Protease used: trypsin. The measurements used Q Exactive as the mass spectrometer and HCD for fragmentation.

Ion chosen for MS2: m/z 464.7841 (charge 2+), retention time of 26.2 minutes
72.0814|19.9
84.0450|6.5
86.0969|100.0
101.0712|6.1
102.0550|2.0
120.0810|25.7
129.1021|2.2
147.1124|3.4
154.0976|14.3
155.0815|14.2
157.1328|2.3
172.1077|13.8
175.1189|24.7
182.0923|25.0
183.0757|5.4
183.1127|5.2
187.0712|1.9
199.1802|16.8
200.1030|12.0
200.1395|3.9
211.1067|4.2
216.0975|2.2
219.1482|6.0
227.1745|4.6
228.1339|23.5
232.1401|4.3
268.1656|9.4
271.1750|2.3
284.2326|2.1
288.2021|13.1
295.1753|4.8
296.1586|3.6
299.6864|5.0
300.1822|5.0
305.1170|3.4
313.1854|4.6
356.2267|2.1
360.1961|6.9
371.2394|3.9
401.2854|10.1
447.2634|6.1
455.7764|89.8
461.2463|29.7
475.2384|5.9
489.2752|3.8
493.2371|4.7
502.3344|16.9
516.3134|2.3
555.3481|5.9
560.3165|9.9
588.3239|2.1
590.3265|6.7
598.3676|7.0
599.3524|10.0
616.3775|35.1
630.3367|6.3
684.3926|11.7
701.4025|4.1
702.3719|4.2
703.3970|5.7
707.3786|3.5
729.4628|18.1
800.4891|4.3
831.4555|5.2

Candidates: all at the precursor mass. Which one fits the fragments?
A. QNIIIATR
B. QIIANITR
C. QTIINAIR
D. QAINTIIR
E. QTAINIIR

QAINTIIR, listed as D.

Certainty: 99%
Explained peaks:
84.0450  Q-17 immonium
86.0969  L/I immonium
101.0712  a1
172.1077  a2
175.1189  y1
182.0923  b2-18
183.0757  b2-17
199.1802  II-28 internal
200.1030  b2
200.1395  IN-28 internal
216.0975  NT internal
227.1745  II internal
228.1339  IN internal
271.1750  y2-17
288.2021  y2
295.1753  b3-18
296.1586  b3-17
299.6864  y5-18(2+)
300.1822  y5-17(2+)
313.1854  b3
356.2267  y6-18(2+)
401.2854  y3
455.7764  precursor-18(2+)
502.3344  y4
598.3676  y5-18
599.3524  y5-17
616.3775  y5
729.4628  y6
800.4891  y7